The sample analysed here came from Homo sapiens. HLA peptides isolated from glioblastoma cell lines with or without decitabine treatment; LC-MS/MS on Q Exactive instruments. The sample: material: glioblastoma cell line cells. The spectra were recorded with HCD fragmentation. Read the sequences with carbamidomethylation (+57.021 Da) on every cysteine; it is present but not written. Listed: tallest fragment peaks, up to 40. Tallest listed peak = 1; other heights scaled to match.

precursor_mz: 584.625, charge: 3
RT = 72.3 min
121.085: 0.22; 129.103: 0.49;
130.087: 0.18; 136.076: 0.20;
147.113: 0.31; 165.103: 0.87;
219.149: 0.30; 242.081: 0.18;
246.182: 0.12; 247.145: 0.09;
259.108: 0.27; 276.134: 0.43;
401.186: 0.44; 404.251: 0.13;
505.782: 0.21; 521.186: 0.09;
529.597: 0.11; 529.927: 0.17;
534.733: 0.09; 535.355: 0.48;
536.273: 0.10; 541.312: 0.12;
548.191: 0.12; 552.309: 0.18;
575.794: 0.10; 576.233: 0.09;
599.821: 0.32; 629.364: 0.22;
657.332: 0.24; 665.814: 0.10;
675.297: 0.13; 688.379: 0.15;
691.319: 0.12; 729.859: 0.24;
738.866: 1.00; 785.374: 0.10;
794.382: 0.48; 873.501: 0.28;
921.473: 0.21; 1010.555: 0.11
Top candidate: FQYDSTHGKFHGTVK
Probability: 99%
PTMs: none
Calculated monoisotopic mass: 1750.8427 Da
Explained intensity: 49%
Bonds covered: 10 of 14
Measured neutral mass: 1750.853 Da
Order not shown by the fragments: F1-Q2, S5-T6, G8-K9, G12-T13
What each peak is:
- y13++, 738.866
- y1-H2O+, 129.103
- b2+, 276.134
- y11++, 599.821
- y1+, 147.113
- y8+, 873.501
- b2-NH3+, 259.108
- y13-H2O++, 729.859
- y12++, 657.332
- y9++, 505.782
- immonium Y, 136.076
- y1-NH3+, 130.087
- y6+, 688.379
- y4+, 404.251
- y5+, 541.312
- y2+, 246.182
- y9+, 1010.555